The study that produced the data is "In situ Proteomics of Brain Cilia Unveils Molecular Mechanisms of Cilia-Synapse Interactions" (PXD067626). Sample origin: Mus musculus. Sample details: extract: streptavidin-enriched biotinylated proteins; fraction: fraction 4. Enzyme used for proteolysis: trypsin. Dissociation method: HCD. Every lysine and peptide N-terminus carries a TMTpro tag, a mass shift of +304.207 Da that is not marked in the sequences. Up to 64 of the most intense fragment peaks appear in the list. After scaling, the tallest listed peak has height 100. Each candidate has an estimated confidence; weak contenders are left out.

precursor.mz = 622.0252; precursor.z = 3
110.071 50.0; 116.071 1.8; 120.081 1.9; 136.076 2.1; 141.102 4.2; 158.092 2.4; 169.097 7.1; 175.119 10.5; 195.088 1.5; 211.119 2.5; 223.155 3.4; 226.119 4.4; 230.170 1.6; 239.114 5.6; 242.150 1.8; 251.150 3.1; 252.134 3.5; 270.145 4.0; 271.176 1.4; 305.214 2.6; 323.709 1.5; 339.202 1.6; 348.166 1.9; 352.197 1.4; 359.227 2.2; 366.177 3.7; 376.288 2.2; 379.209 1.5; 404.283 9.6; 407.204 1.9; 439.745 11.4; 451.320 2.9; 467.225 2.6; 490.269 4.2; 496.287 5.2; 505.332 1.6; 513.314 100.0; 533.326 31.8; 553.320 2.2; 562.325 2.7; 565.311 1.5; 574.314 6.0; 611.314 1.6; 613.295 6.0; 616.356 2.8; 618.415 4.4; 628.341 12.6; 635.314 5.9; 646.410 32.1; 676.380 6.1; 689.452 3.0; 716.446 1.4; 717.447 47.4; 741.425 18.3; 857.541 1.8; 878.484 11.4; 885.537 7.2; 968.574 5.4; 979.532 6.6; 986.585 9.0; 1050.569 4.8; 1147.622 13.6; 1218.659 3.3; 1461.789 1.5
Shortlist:
* VEIAPATHLDPQLR, 99%
Molecular formula: C77[13C]7H139N21[15N]2O24; Precursor error: -0.1 ppm; Backbone bonds with an ion: 11 of 13; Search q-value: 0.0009; Precursor neutral mass: 1863.054 Da; Specificity: one end was not made by the enzyme
Ion assignments:
110.071 50.0 (H immonium); 116.071 1.8 (?); 120.081 1.9 (?); 136.076 2.1 (?); 141.102 4.2 (internal-AP-CO); 158.092 2.4 (y1-NH3); 169.097 7.1 (internal-AP); 175.119 10.5 (y1); 195.088 1.5 (?); 211.119 2.5 (internal-TH-CO); 223.155 3.4 (internal-HL-CO); 226.119 4.4 (internal-PQ); 230.170 1.6 (?); 239.114 5.6 (internal-TH); 242.150 1.8 (internal-QL); 251.150 3.1 (internal-HL); 252.134 3.5 (internal-PAT-H2O); 270.145 4.0 (internal-PAT); 271.176 1.4 (y2-NH3); 305.214 2.6 (tag ion); 323.709 1.5 (?); 339.202 1.6 (internal-PQL); 348.166 1.9 (?); 352.197 1.4 (internal-THL); 359.227 2.2 (?); 366.177 3.7 (internal-HLD); 376.288 2.2 (a1); 379.209 1.5 (?); 404.283 9.6 (b1); 407.204 1.9 (internal-PATH); 439.745 11.4 (y7(2+)); 451.320 2.9 (?); 467.225 2.6 (internal-THLD); 490.269 4.2 (y8(2+)); 496.287 5.2 (y4-NH3); 505.332 1.6 (a2); 513.314 100.0 (y4); 533.326 31.8 (b2); 553.320 2.2 (b8-H2O(2+)); 562.325 2.7 (b8(2+)); 565.311 1.5 (y10-H2O(2+)); 574.314 6.0 (y10(2+)); 611.314 1.6 (y5-NH3); 613.295 6.0 (?); 616.356 2.8 (?); 618.415 4.4 (a3); 628.341 12.6 (y5); 635.314 5.9 (internal-PATHLD); 646.410 32.1 (b3); 676.380 6.1 (b10(2+)); 689.452 3.0 (a4); 716.446 1.4 (?); 717.447 47.4 (b4); 741.425 18.3 (y6); 857.541 1.8 (a6); 878.484 11.4 (y7); 885.537 7.2 (b6); 968.574 5.4 (b7-H2O); 979.532 6.6 (y8); 986.585 9.0 (b7); 1050.569 4.8 (y9); 1147.622 13.6 (y10); 1218.659 3.3 (y11); 1461.789 1.5 (?)